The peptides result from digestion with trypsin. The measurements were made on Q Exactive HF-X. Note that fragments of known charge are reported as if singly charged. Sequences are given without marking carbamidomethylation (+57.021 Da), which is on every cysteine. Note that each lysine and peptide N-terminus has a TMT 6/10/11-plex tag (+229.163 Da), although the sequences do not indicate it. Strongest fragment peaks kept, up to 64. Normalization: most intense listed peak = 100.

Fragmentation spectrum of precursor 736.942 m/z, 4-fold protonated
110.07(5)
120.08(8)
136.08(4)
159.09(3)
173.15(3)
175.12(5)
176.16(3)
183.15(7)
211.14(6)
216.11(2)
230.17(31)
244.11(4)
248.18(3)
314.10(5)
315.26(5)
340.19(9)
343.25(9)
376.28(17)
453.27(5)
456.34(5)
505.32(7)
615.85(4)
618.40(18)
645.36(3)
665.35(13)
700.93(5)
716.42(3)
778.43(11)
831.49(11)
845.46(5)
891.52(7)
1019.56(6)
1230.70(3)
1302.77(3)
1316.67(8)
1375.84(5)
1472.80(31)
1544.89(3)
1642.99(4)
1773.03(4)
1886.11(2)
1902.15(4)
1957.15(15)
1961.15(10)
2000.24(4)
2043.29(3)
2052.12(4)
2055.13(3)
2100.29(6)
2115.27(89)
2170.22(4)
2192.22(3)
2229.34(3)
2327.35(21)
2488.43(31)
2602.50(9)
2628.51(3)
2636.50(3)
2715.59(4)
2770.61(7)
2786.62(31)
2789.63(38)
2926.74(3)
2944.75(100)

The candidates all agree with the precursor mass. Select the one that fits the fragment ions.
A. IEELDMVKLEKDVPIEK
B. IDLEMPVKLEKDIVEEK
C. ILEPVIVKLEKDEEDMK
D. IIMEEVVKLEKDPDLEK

Select D (IIMEEVVKLEKDPDLEK). Matching the b and y ions to the spectrum gives 6 for A, 4 for B, 4 for C and 18 for D.

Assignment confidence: 99%
Matched peaks: [(230.17, "whole tag"), (315.26, "a1"), (343.25, "b1"), (376.28, "y1"), (456.34, "b2"), (505.32, "y2"), (618.40, "y3"), (700.93, "b8++"), (716.42, "b4"), (845.46, "b5"), (1302.77, "y7"), (1544.89, "y9"), (1642.99, "b10"), (1902.15, "y10"), (2000.24, "b11"), (2100.29, "y12"), (2115.27, "b12"), (2229.34, "y13"), (2327.35, "b14"), (2602.50, "y16"), (2944.75, "parent")]